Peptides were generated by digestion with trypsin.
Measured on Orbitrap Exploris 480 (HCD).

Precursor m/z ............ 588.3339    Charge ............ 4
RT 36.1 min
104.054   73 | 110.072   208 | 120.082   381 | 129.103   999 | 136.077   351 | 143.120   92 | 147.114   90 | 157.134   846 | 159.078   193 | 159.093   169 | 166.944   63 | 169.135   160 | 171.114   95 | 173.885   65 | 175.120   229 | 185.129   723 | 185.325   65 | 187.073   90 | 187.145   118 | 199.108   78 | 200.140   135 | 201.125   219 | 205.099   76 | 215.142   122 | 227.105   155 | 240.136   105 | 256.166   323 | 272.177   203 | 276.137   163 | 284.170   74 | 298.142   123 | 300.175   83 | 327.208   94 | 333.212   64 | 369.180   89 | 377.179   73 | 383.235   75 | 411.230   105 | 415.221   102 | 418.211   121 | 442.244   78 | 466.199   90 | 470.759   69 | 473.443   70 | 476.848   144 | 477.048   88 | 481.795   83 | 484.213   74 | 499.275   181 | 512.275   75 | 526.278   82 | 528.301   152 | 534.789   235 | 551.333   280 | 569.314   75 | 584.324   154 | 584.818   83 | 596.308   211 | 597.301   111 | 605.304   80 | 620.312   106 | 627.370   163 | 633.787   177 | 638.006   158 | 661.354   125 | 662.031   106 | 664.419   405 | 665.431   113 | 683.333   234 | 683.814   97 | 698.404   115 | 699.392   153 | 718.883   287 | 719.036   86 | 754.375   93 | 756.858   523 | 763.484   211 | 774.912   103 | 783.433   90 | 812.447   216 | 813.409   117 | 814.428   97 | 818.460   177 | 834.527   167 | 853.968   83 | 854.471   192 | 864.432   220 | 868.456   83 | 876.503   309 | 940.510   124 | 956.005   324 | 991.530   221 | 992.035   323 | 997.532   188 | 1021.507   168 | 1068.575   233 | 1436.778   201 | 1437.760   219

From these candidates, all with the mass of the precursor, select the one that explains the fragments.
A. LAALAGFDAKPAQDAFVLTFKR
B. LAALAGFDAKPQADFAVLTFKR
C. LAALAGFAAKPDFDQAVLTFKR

Answer: C
Matched ions (b and y): 11 for A, 13 for B and 15 for C.

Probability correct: 99%
Fragment annotation:
  157.134 a2
  185.129 b2
  664.419 y5
  120.082 immonium F
  956.005 y17^2
  992.035 y18^2 isotope
  256.166 b3
  718.883 y12^2
  551.333 y4
  175.120 y1
  991.530 y18^2
  763.484 y6
  1436.778 y12
  818.460 y14^2
  834.527 y7
  276.137 int AGF
  661.354 y18^3
  853.968 y15^2
  481.795 y8^2